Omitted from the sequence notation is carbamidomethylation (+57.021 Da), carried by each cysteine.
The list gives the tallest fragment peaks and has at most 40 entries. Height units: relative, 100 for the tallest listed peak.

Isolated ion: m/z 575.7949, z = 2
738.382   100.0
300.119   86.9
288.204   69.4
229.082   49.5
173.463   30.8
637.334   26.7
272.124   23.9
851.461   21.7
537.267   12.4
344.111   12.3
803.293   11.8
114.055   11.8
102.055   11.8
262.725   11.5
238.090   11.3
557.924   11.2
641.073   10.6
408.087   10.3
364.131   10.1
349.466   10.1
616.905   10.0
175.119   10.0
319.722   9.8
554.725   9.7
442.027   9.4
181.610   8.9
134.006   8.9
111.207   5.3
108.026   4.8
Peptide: (+42.01)-ADAITYADLR
How sure: 0.99
Monoisotopic mass: 1149.5666 Da | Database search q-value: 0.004 | Protein match: B-cell differentiation antigen CD72 (Cd72, P21855) | Position in protein: 2-11 | Organism: Mus musculus
Marked peaks:
738.382   100.0 = y6
300.119   86.9 = b3
288.204   69.4 = y2
229.082   49.5 = b2
173.463   30.8 = ?
637.334   26.7 = y5
272.124   23.9 = a3
851.461   21.7 = y7
537.267   12.4 = ?
344.111   12.3 = ?
803.293   11.8 = ?
114.055   11.8 = b1
102.055   11.8 = ?
262.725   11.5 = ?
238.090   11.3 = ?
557.924   11.2 = ?
641.073   10.6 = ?
408.087   10.3 = ?
364.131   10.1 = ?
349.466   10.1 = ?
616.905   10.0 = ?
175.119   10.0 = y1
319.722   9.8 = ?
554.725   9.7 = ?
442.027   9.4 = ?
181.610   8.9 = ?
134.006   8.9 = ?
111.207   5.3 = ?
108.026   4.8 = ?

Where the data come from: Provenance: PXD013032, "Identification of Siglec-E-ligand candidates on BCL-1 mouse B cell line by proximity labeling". The sample originates from Mus musculus. The study sought protein ligands of the glycan-binding receptor Siglec-E on the mouse B cell line BCL-1, which carries disialic acid. Cells were proximity-labelled with biotin-tyramide using a Siglec-E-Fc fusion plus peroxidase-conjugated anti-FLAG, with TREM1-Fc as a negative control bait. Biotinylated proteins were captured, separated by SDS-PAGE and cut into five gel areas. Fc blocking, bait-peroxidase complex binding, biotin-tyramide/H2O2 labelling, RIPA lysis, streptavidin bead capture, SDS-PAGE with silver staining, 5 gel areas excised, in-gel trypsin digestion, LC-MS/MS on Orbitrap Fusion. The sample: strain: BCL-1; material: B cell line cells; treatment: Siglec-E-Fc bait; extract: streptavidin-enriched biotinylated proteins; fraction: gel area 5. The proteins were cleaved with trypsin. Data were collected with HCD fragmentation on Orbitrap Fusion.